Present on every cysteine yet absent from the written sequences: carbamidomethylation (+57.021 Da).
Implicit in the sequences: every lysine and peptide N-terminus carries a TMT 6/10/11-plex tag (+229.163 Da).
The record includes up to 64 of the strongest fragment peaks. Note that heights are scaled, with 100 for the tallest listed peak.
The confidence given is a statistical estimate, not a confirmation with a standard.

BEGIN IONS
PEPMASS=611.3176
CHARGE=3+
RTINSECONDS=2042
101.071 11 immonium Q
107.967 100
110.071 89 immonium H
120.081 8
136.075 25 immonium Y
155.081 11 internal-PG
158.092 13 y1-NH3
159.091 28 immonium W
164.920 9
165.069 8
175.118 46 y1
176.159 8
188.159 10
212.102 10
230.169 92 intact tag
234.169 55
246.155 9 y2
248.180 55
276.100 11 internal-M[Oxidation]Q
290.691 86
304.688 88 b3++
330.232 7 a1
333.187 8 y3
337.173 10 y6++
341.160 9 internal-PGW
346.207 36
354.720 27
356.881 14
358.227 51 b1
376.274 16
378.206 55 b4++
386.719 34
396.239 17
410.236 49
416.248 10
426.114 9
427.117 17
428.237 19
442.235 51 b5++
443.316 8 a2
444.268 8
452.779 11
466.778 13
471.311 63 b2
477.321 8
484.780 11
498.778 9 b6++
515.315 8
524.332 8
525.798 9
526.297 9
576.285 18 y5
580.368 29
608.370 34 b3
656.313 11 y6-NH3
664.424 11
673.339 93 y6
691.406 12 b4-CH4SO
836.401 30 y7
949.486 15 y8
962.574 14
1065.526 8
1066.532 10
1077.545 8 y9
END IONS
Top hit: QLHM[Oxidation]QLYPGWSAR (prob. 99%)
Mods: oxidation on M4
Monoisotopic mass: 1830.9402 Da
Precursor mass error: -5.0 ppm
Share of listed intensity explained: 55%
Measured neutral mass: 1830.931 Da
Residues the ladder does not order: G9-W10

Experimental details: Source species: Mus musculus. Sample conditions: material: CD4+ T cell blasts; extract: streptavidin affinity purification; mixed: p110δ-AviTag vs control pull-down, unstimulated vs TCR-stimulated. Proteins were proteolysed with trypsin. Fragment spectra were generated by HCD and measured on Q Exactive Plus.